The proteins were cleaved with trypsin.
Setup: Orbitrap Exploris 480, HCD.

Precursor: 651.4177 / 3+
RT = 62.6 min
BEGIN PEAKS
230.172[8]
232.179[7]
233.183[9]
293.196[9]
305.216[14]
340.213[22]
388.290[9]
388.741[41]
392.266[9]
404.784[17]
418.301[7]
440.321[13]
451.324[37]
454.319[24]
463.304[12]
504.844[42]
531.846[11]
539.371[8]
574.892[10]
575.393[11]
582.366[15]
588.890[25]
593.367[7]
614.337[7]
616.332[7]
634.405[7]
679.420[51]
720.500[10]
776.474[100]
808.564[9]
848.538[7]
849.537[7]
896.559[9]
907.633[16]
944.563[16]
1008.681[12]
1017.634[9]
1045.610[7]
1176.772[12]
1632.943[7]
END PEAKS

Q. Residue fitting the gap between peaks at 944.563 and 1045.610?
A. The gap is 101.047, which matches threonine (T), residue mass 101.048.

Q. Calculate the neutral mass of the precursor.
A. 1951.231 Da; that is (m/z − 1.00728) times 3.

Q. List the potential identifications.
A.
- [+304.2071]-K[+304.2071]AVTPAPPMK[+304.2071] | 0.99

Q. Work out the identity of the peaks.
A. whole tag at 305.216, y3++ at 340.213, y4++ at 388.741, b2++ at 404.784, y1 at 451.324, b3++ at 454.319, b4++ at 504.844, y2 at 582.366, b6++ at 588.890, y3 at 679.420, y4 at 776.474, b2 at 808.564, b3 at 907.633, y6 at 944.563, b4 at 1008.681, y7 at 1045.610, b6 at 1176.772

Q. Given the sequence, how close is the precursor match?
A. Referenced to the computed m/z of 651.4110, the error is +10.4 ppm.

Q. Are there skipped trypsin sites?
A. Yes; the enzyme missed 1, after K1.

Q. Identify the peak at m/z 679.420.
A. The m/z 679.420 peak is y3, meaning the last 3 residues (PMK), charge 1+.

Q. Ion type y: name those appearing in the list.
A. y1, y2, y3, y4, y6 and y7.